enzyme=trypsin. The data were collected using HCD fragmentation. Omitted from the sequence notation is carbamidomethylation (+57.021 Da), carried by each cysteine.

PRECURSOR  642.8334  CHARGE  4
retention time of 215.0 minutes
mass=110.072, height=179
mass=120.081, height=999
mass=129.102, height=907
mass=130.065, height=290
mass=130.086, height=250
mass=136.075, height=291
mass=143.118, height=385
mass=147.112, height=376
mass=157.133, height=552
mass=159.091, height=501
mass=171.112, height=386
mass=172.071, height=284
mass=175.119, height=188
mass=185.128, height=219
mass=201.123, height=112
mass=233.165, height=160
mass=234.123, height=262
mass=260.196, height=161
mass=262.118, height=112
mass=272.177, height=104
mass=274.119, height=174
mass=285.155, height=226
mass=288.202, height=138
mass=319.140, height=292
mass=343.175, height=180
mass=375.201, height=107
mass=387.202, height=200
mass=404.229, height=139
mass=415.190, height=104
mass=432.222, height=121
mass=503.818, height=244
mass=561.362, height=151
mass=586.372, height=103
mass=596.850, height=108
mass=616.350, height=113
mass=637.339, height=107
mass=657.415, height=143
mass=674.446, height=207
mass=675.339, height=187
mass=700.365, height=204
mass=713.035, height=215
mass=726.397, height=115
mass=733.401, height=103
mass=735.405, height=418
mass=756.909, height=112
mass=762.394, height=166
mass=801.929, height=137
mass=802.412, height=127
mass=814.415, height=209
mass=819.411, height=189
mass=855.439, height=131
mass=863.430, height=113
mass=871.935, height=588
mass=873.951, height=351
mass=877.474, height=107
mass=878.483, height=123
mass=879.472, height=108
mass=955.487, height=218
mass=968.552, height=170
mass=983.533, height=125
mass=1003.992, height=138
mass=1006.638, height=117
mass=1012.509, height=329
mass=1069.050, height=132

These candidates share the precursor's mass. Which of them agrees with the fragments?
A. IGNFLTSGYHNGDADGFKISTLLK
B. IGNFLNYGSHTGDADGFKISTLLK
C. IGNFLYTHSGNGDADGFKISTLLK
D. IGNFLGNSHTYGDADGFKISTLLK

Selected: B, IGNFLNYGSHTGDADGFKISTLLK. Compare the matched b and y ions: 15 for A, 18 for B, 14 for C and 14 for D.

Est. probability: 99%
Identified fragments:
m/z 110.072: H immonium
m/z 120.081: F immonium
m/z 129.102: y1-H2O+
m/z 130.086: y1-NH3+
m/z 136.075: Y immonium
m/z 143.118: a2+
m/z 147.112: y1+
m/z 171.112: b2+
m/z 172.071: internal GN
m/z 201.123: internal IS
m/z 234.123: internal NF-CO
m/z 260.196: y2+
m/z 262.118: internal NF
m/z 272.177: y5-H2O++
m/z 285.155: b3+
m/z 319.140: internal GNF
m/z 375.201: internal NFL
m/z 404.229: a4+
m/z 432.222: b4+
m/z 503.818: y9++
m/z 561.362: y5+
m/z 596.850: y11++
m/z 657.415: y6-NH3+
m/z 674.446: y6+
m/z 675.339: y19+++
m/z 713.035: y20+++
m/z 733.401: y14++
m/z 801.929: y15++
m/z 873.951: y17++
m/z 955.487: y18++
m/z 1003.992: y19-NH3++
m/z 1006.638: y9+
m/z 1012.509: y19++
m/z 1069.050: y20++